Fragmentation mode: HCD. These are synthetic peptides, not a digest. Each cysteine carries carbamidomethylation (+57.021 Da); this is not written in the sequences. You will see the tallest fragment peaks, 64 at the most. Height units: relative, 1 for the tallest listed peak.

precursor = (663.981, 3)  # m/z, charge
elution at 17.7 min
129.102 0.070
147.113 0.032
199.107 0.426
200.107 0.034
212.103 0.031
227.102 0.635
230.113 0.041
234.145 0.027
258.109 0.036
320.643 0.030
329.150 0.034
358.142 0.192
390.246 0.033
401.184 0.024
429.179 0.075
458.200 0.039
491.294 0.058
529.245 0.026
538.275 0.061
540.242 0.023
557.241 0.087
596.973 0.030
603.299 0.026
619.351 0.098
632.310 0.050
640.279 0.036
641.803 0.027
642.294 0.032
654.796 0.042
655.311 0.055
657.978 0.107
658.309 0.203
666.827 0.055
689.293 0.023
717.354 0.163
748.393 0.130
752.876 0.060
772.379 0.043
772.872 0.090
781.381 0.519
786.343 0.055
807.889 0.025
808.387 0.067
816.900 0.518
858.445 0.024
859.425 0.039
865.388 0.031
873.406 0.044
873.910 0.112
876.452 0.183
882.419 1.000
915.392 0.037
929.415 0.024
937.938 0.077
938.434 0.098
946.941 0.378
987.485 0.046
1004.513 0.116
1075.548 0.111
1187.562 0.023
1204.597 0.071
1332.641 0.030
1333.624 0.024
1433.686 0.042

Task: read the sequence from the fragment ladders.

The precursor sits at m/z 663.981 with charge 3+, so the neutral mass is 1988.921 Da.

In the y series, reading runs from the C-terminus and begins at water plus a proton (19.018):
y1 147.113: +128.095 = K
y2 234.145: +87.032 = S
y3 390.246: +156.101 = R
y4 491.294: +101.048 = T
y5 619.351: +128.057 = Q
y6 748.393: +129.042 = E
y7 876.452: +128.059 = Q
y8 1004.513: +128.061 = Q
y9 1075.548: +71.035 = A
y10 1204.597: +129.049 = E
y11 1332.641: +128.044 = Q
y12 1433.686: +101.045 = T
MH+ - last y ion: 556.24 = a stretch that the mass alone does not identify

Start at 1.007 (a proton) and follow the b series from the N-terminus:
b2 227.102: +226.095 = a gap, perhaps E + P
b3 358.142: +131.040 = M
b4 429.179: +71.037 = A
b? 557.241: +128.062 = a gap, perhaps Q, or A + G
b? 786.343: +229.102 = a gap, perhaps Q + T
b? 915.392: +129.049 = E

Sequence with mass gaps: {226.095}MA{128.062}TQEAQQEQTRSK.

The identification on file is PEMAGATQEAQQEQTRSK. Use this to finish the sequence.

PE accounts for the 226.095 gap (calc. 226.095).
GA accounts for the 128.062 gap (calc. 128.059).
Its calculated mass is 1988.922 Da, and the precursor gives 1988.921.

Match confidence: 0.99
Explained peaks: y(1) at 147.113; y(2) at 234.145; y(3) at 390.246; y(4) at 491.294; y(5) at 619.351; y(6) at 748.393; y(7) at 876.452; y(8) at 1004.513; y(9) at 1075.548; y(9)(2+) at 538.275; y(10) at 1204.597; y(11) at 1332.641; y(11)(2+) at 666.827; y(12) at 1433.686; y(12)(2+) at 717.354; y(13)(2+) at 752.876; y(14)(2+) at 781.381; y(15)(2+) at 816.900; y(16)(2+) at 882.419; y(17)(2+) at 946.941; b(2) at 227.102; b(3) at 358.142; b(4) at 429.179; b(6) at 557.241; b(8) at 786.343; b(9) at 915.392; y(1)-H2O at 129.102; y(7)-H2O at 858.445; y(7)-NH3 at 859.425; y(8)-NH3 at 987.485; y(10)-NH3 at 1187.562; y(14)-H2O(2+) at 772.379; y(14)-NH3(2+) at 772.872; y(15)-H2O(2+) at 807.889; y(15)-NH3(2+) at 808.387; y(16)-H2O(2+) at 873.406; y(16)-NH3(2+) at 873.910; y(17)-H2O(2+) at 937.938; y(17)-NH3(2+) at 938.434; b(7)-H2O at 640.279; a(2) at 199.107; a(4) at 401.184; a(6) at 529.245; prec-H2O(3+) at 657.978; prec-NH3(3+) at 658.309; int TQ-H2O at 212.103; int TQ at 230.113; int QE at 258.109